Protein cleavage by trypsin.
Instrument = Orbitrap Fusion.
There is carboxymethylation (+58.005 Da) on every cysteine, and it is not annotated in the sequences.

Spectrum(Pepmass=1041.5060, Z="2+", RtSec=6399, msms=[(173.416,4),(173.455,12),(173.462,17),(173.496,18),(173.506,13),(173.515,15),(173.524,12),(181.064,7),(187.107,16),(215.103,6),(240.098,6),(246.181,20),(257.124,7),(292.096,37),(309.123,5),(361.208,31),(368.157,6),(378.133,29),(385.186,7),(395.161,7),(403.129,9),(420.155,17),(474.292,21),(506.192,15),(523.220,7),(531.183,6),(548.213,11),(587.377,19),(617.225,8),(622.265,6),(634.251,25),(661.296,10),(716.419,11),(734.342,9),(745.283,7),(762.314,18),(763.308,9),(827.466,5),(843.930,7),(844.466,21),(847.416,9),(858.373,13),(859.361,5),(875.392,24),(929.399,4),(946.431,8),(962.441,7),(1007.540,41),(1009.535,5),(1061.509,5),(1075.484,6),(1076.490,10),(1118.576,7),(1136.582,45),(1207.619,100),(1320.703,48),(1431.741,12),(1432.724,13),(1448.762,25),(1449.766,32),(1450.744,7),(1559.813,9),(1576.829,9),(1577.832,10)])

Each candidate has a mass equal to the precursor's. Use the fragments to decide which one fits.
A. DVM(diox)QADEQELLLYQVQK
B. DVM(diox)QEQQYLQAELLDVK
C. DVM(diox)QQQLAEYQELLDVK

Selected: C, DVM(diox)QQQLAEYQELLDVK. Count of matched b and y ions: 4 for A, 9 for B and 18 for C.

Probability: 90%
Peak identities: 187.107 a2, 215.103 b2, 246.181 y2, 257.124 internal QQ, 292.096 internal M(diox)Q, 361.208 y3, 378.133 b3, 385.186 internal QQQ, 420.155 internal M(diox)QQ, 474.292 y4, 506.192 b4, 548.213 internal M(diox)QQQ, 587.377 y5, 617.225 b5-NH3, 634.251 b5, 716.419 y6, 745.283 b6-NH3, 762.314 b6, 858.373 b7-NH3, 875.392 b7, 929.399 b8-NH3, 946.431 b8, 1007.540 y8, 1118.576 y9-H2O, 1136.582 y9, 1207.619 y10, 1320.703 y11, 1431.741 y12-NH3, 1448.762 y12, 1449.766 y12 isotope, 1576.829 y13, 1577.832 y13 isotope